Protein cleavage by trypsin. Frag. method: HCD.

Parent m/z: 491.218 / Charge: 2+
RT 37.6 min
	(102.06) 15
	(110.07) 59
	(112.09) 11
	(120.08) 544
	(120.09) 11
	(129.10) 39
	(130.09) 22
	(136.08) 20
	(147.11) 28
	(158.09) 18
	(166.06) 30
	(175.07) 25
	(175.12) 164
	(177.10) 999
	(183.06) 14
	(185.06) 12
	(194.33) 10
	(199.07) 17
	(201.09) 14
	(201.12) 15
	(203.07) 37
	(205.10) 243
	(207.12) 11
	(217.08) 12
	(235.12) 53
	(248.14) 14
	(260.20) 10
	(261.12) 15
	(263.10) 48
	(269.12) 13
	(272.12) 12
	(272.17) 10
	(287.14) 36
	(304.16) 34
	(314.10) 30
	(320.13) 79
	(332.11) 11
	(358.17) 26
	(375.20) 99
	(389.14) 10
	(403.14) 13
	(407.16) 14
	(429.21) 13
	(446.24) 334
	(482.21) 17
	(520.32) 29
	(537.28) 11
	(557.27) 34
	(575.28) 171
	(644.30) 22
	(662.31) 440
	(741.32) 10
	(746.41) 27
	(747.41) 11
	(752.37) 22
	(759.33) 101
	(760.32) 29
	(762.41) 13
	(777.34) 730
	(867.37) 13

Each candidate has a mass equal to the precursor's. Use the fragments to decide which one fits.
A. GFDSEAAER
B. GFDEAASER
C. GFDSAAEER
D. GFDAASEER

A, i.e. GFDSEAAER.

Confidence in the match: 0.99
Peak annotations: [(102.06, "immonium E"), (112.09, "immonium R-NH3"), (120.08, "immonium F"), (158.09, "y1-NH3"), (175.07, "int. DS-CO"), (175.12, "y1"), (177.10, "a2"), (185.06, "int. DS-H2O"), (199.07, "int. SE-H2O"), (201.09, "int. EA"), (203.07, "int. DS"), (205.10, "b2"), (217.08, "int. SE"), (263.10, "int. FD"), (272.12, "int. EAA"), (287.14, "y2-NH3"), (304.16, "y2"), (314.10, "int. DSE-H2O"), (320.13, "b3"), (332.11, "int. DSE"), (358.17, "y3-NH3"), (375.20, "y3"), (389.14, "b4-H2O"), (403.14, "int. DSEA"), (407.16, "b4"), (429.21, "y4-NH3"), (446.24, "y4"), (482.21, "p-H2O 2+"), (557.27, "y5-H2O"), (575.28, "y5"), (644.30, "y6-H2O"), (662.31, "y6"), (759.33, "y7-H2O"), (777.34, "y7")]